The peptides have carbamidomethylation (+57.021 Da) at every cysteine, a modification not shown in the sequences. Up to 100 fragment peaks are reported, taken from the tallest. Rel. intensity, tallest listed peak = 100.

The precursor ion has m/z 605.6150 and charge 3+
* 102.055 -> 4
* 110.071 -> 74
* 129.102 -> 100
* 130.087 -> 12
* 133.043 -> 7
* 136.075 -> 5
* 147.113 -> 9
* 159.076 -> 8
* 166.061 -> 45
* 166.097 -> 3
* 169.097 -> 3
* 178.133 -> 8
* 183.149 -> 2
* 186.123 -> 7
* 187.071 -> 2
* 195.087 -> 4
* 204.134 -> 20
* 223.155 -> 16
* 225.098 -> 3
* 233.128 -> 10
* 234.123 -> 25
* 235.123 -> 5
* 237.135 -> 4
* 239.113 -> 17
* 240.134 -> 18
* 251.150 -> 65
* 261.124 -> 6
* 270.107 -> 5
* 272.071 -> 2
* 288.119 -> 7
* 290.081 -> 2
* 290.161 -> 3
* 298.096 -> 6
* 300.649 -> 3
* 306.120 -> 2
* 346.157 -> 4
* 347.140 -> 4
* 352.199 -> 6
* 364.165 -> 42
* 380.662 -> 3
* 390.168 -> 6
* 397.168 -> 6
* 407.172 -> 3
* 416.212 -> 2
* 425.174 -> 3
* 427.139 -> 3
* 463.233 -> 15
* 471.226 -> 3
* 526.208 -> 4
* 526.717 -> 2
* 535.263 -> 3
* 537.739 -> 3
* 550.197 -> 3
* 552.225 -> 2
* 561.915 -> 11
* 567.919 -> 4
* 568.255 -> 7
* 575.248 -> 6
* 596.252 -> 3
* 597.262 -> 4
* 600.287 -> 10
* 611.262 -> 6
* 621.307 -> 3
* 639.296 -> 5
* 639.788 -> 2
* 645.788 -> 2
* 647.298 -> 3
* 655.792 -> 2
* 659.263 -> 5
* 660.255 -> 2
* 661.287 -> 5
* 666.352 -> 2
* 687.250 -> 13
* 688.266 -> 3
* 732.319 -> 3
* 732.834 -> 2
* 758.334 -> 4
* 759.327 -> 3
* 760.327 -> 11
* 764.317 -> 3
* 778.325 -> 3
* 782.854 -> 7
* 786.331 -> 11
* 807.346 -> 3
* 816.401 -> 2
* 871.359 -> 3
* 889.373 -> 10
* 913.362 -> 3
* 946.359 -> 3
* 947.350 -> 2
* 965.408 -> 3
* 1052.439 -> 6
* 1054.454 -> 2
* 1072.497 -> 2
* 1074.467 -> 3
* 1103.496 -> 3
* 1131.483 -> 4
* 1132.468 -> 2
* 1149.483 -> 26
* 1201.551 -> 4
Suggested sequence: IHTGEKPYECHVCGK [near certain]
Modifications: only the fixed ones; Precursor mass error: -0.4 ppm
Marked peaks: imm(E) at 102.055, imm(H) at 110.071, y(1)-H2O at 129.102, y(1)-NH3 at 130.087, imm(C(cam)) at 133.043, imm(Y) at 136.075, y(1) at 147.113, int. TG at 159.076, y(2)-H2O at 186.123, int. GE at 187.071, y(2) at 204.134, a(2) at 223.155, int. PY-CO at 233.128, int. HV at 237.135, int. HT at 239.113, b(2) at 251.150, int. PY at 261.124, int. TGE-H2O at 270.107, int. EC-H2O at 272.071, int. TGE at 288.119, int. EC at 290.081, int. CH at 298.096, y(5)++ at 300.649, y(3)-H2O at 346.157, y(3)-NH3 at 347.140, b(3) at 352.199, y(3) at 364.165, y(6)++ at 380.662, int. PYE at 390.168, int. CHV at 397.168, int. TGEK at 416.212, int. ECH at 427.139, y(4) at 463.233, int. ECHV at 526.208, y(8)++ at 526.717, int. PYEC at 550.197, y(14)+++ at 567.919, y(14)+++ isotope at 568.255, y(9)++ at 575.248, y(5) at 600.287, y(10)++ at 639.296, b(6) at 666.352, y(12)++ at 732.319, y(6) at 760.327, y(13)++ at 782.854, y(7)-H2O at 871.359, y(7) at 889.373, y(8) at 1052.439, y(9)-H2O at 1131.483, y(9)-NH3 at 1132.468, y(9) at 1149.483

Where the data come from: Experimental condition: run type: standard. Fragmentation technique: HCD. Origin: chemical peptide synthesis.